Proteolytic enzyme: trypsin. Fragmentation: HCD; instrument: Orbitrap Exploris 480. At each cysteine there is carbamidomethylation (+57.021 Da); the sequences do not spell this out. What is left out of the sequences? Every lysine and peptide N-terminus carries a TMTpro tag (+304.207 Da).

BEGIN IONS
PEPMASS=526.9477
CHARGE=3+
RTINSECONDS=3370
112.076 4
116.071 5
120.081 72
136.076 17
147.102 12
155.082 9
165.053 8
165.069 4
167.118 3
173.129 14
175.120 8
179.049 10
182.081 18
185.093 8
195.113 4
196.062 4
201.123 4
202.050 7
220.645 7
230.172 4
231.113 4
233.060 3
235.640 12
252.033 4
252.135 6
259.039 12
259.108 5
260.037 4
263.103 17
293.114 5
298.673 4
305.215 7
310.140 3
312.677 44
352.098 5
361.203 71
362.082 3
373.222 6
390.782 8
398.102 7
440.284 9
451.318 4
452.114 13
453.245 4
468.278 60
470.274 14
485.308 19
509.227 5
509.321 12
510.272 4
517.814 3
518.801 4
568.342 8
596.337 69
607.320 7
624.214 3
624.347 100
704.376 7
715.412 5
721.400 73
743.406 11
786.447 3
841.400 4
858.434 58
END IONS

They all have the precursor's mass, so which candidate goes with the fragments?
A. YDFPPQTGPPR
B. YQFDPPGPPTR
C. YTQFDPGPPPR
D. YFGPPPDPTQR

B, YQFDPPGPPTR.

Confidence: very high, 99%
Annotation: 624.35 (y6), 721.40 (y7), 120.08 (immonium F), 361.20 (y7²⁺), 596.34 (b2), 468.28 (b1), 858.43 (b4), 312.68 (y6²⁺), 136.08 (immonium Y), 263.10 (int FD), 470.27 (y4), 235.64 (y4²⁺), 743.41 (b3), 155.08 (int PG), 440.28 (a1), 568.34 (a2), 175.12 (y1), 305.22 (whole tag), 607.32 (y6-NH3), 704.38 (y7-NH3), 252.14 (int PPG), 373.22 (y3), 715.41 (a3), 510.27 (y5-NH3), 453.25 (y4-NH3), 195.11 (int PP), 841.40 (b4-NH3), 167.12 (int PP-CO), 310.14 (int DPP)